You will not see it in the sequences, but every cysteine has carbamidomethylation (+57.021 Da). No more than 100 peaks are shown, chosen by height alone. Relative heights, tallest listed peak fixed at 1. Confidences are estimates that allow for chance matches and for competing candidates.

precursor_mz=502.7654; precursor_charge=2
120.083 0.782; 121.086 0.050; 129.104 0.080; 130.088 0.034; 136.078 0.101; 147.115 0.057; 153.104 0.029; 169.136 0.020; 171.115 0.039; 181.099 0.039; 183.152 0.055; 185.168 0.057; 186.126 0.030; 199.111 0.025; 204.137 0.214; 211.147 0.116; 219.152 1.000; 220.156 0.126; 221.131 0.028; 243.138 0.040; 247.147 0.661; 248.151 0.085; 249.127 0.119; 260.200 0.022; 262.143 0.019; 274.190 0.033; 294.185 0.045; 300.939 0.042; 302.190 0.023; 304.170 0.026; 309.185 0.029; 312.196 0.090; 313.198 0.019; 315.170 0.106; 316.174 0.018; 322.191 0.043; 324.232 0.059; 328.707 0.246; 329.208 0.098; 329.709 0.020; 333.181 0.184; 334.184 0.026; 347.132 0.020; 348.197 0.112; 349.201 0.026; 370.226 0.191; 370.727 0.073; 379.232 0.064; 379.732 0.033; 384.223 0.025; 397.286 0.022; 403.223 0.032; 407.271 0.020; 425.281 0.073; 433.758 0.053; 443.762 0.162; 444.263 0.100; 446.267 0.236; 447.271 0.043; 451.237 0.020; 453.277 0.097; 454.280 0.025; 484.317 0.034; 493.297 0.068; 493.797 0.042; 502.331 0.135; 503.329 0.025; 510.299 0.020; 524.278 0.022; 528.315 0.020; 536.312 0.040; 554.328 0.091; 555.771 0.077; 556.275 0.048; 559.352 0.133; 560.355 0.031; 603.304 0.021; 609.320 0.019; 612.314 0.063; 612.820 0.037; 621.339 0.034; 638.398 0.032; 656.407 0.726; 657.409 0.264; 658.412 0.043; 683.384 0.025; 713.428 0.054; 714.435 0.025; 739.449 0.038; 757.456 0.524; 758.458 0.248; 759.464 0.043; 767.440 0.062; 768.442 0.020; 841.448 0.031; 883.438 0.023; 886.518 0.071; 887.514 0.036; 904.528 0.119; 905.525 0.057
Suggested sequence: YGFIYVDK
How sure: strong, 90%
PTMs: none
Formula: C50H69N9O13
Calculated monoisotopic mass: 1003.5015 Da
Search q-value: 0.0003
Observed mass: 1003.516 Da
Order not fixed by the main ion series: Y1-I4, Y5-V6
Identified fragments: 120.083 [imm(F)]; 121.086 [imm(F) 13C]; 129.104 [y1-H2O]; 130.088 [y1-NH3]; 136.078 [imm(Y)]; 147.115 [y1]; 262.143 [y2]; 524.278 [y4]
Further peaks fit a co-eluting peptide: VFTPLIEGK [z=2] - 204.137 [y2]; 247.147 [b2]; 333.181 [y3]; 348.197 [b3]; 446.267 [y4]; 559.352 [y5]; 656.407 [y6]; 757.456 [y7]; 904.528 [y8]

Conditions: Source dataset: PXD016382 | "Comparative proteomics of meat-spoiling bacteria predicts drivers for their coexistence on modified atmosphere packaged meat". Conditions of this sample: material: bacterial cells; medium: meat simulation medium; time: exponential growth phase. The proteins were cleaved with trypsin. The mass spectrometer used was Q Exactive HF-X, with HCD as the fragmentation method.